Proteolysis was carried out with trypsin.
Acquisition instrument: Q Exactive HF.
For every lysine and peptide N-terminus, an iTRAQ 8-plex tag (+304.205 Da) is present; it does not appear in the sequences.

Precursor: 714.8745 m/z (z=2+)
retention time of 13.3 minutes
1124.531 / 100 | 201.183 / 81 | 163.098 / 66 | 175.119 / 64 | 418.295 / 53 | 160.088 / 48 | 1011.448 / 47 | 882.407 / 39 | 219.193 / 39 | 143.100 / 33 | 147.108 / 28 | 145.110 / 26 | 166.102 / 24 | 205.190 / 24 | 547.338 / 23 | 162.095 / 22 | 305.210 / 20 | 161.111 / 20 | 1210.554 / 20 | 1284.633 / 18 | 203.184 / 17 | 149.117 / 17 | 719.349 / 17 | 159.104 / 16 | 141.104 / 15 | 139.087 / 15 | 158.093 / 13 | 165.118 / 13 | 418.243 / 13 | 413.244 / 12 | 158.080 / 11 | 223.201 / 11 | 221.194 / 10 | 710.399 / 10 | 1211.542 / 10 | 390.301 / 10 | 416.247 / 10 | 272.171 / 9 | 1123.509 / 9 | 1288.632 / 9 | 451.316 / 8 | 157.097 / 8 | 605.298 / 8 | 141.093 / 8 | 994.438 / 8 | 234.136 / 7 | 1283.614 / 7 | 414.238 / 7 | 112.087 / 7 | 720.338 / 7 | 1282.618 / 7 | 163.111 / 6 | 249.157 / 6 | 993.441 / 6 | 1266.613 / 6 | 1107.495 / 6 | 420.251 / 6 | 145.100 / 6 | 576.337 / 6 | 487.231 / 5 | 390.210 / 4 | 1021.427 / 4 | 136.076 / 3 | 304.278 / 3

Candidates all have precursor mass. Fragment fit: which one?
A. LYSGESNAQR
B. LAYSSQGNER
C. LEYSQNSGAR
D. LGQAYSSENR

C, that is, LEYSQNSGAR.

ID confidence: 99%
Interpreted peaks:
112.087,Imm-R-NH3
136.076,Imm-Y
158.093,y1-NH3
175.119,y1
305.210,tag ion
390.210,y4
390.301,a1
418.295,b1
487.231,y5-NH3
547.338,b2
710.399,b3
719.349,y7
882.407,y8
993.441,y9-H2O
1011.448,y9